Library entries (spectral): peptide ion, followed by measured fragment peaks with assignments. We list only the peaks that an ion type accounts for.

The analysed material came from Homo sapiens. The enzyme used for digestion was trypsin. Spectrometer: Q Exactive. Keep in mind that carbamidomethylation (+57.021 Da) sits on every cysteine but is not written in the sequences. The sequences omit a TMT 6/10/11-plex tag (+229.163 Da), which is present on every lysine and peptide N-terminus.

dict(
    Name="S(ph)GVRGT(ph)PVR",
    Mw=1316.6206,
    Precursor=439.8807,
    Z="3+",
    msms={112.087: (24, "immonium R-NH3"), 157.108: (6, "y1-H2O"), 158.092: (23, "y1-NH3"), 175.119: (100, "y1"), 186.123: (4, "y3^2"), 230.170: (27, "tag ion"), 256.152: (4, "y5-H3PO4^2"), 257.160: (4, "y2-NH3"), 274.187: (5, "y2"), 306.195: (11, "b4-H3PO4^2"), 334.706: (7, "b5-H3PO4^2"), 353.228: (4, "y3-H2O"), 354.212: (11, "y3-NH3"), 356.212: (26, "b2-H3PO4"), 371.239: (47, "y3"), 397.167: (3, "b1"), 425.212: (5, "b6-H3PO4^2"), 454.276: (5, "y4-H3PO4"), 455.280: (11, "b3-H3PO4"), 511.298: (23, "y5-H3PO4"), 525.265: (4, "a3")}
)
Confidence: 99%

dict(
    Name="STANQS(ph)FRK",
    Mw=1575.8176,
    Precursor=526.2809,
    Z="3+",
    msms={112.087: (5, "immonium R-NH3"), 120.081: (9, "immonium F"), 230.170: (100, "tag ion"), 258.179: (4, "y2-NH3^2"), 289.207: (7, "a1"), 317.202: (14, "b1"), 340.226: (11, "y3^2"), 376.275: (44, "y1"), 390.255: (7, "a2"), 400.241: (5, "b2-H2O"), 418.249: (27, "b2"), 461.292: (12, "a3"), 489.286: (24, "b3"), 493.620: (59, "precursor-H3PO4^3"), 515.350: (15, "y2-NH3"), 531.309: (4, "y7-H3PO4^2"), 552.297: (5, "b8-H3PO4^2"), 575.335: (8, "a4"), 581.833: (6, "y8-H3PO4^2"), 603.330: (25, "b4"), 662.421: (8, "y3-NH3"), 714.365: (4, "b5-NH3"), 731.389: (4, "b5"), 947.482: (3, "b7-H3PO4")}
)
Confidence: 99%

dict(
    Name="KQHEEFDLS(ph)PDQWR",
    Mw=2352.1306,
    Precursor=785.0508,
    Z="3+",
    msms={110.071: (77, "immonium H"), 112.086: (9, "immonium R-NH3"), 120.080: (8, "immonium F"), 158.092: (16, "y1-NH3"), 159.091: (17, "immonium W"), 175.119: (53, "y1"), 230.170: (100, "tag ion"), 341.145: (7, "internal PDQ"), 426.775: (11, "b3^2"), 489.256: (51, "y3"), 491.296: (21, "b4^2"), 555.818: (23, "b5^2"), 587.425: (11, "b1"), 629.353: (8, "b6^2"), 678.265: (24, "y10-NH3^2"), 686.865: (40, "b7^2"), 715.485: (7, "b2"), 770.359: (8, "y6-H3PO4"), 777.919: (8, "b9-H3PO4^2"), 883.439: (27, "y7-H3PO4"), 883.959: (9, "b11-H3PO4^2"), 1145.540: (7, "y9-H3PO4"), 1274.578: (9, "y10-H3PO4")}
)
Confidence: 99%

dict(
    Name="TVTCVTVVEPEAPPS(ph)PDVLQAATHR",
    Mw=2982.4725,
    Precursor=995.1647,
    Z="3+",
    msms={110.071: (20, "immonium H"), 133.042: (9, "immonium C(cam)"), 158.092: (8, "y1-NH3"), 173.128: (9, "internal VT-CO"), 175.119: (52, "y1"), 183.112: (11, "internal VT-H2O"), 185.091: (9, "internal PD-CO"), 195.112: (8, "internal PP"), 199.107: (25, "internal EP-CO"), 201.123: (13, "internal VT"), 209.092: (11, "internal EP-H2O"), 213.087: (14, "internal PD"), 227.102: (50, "internal EP"), 229.118: (8, "internal VE"), 230.170: (66, "tag ion"), 298.139: (25, "internal PEA"), 303.222: (8, "a1"), 312.155: (11, "internal PDV"), 312.177: (11, "y2"), 331.217: (37, "b1"), 362.111: (30, "internal PPS(ph)"), 413.225: (13, "y3"), 430.285: (36, "b2"), 484.262: (17, "y4"), 513.323: (19, "b3-H2O"), 531.333: (43, "b3"), 555.299: (26, "y5"), 574.189: (19, "internal PPS(ph)PD"), 663.368: (25, "a4"), 666.330: (7, "y6-NH3"), 673.354: (8, "b4-H2O"), 683.358: (29, "y6"), 685.863: (8, "y13-H3PO4^2"), 686.364: (8, "y13-H3PO4^2+i"), 691.363: (100, "b4"), 762.436: (23, "a5"), 790.431: (60, "b5"), 796.441: (38, "y7"), 863.483: (8, "a6"), 873.467: (72, "b6-H2O"), 891.479: (100, "b6"), 895.508: (53, "y8"), 962.553: (10, "a7"), 972.535: (34, "b7-H2O"), 990.547: (56, "b7"), 1010.534: (9, "y9"), 1089.618: (39, "b8"), 1107.586: (61, "y10"), 1176.609: (11, "y11-H3PO4"), 1218.659: (30, "b9"), 1273.662: (36, "y12-H3PO4"), 1370.714: (8, "y13-H3PO4")}
)
Confidence: 99%